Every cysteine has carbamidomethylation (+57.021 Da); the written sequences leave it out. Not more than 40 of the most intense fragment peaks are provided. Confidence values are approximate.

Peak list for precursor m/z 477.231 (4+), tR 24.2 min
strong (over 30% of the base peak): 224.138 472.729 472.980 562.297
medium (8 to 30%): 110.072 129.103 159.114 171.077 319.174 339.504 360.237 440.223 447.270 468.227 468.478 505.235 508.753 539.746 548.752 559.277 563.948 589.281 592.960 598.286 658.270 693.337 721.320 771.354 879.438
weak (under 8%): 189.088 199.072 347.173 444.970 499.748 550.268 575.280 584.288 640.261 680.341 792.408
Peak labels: 360.237: y3 +GRK | 447.270: y4 +S | 224.138: y4^2 | 562.297: y5 +D | 693.337: y6 +M | 347.173: y6^2 | 792.408: y7 +V | 879.438: y8 +S | 440.223: y8^2 | 508.753: y9^2 +H | 339.504: y9^3 | 559.277: y10^2 +T | 680.341: y12^2 +EI | 563.948: y15^3 +SDK | 592.960: y16^3 +S | 444.970: y16^4 | 129.103: y1-18 | 499.748: y9-18^2 | 550.268: y10-18^2 | 199.072: b2-18 | 658.270: b6-18 | 771.354: b7-18 | 505.235: b9-18^2 | 548.752: b10-18^2 | 598.286: b11-18^2 | 721.320: b13-18^2 | 189.088: a2 | 472.729: prec-18^4 | 472.980: prec-17^4 | 110.072: H immonium
Ranking: {"ESSDKEITHSVMDSGRK": "firm"}
PTMs: none | Explained intensity: 84%

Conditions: The biological material was derived from Homo sapiens. The data were collected using HCD fragmentation.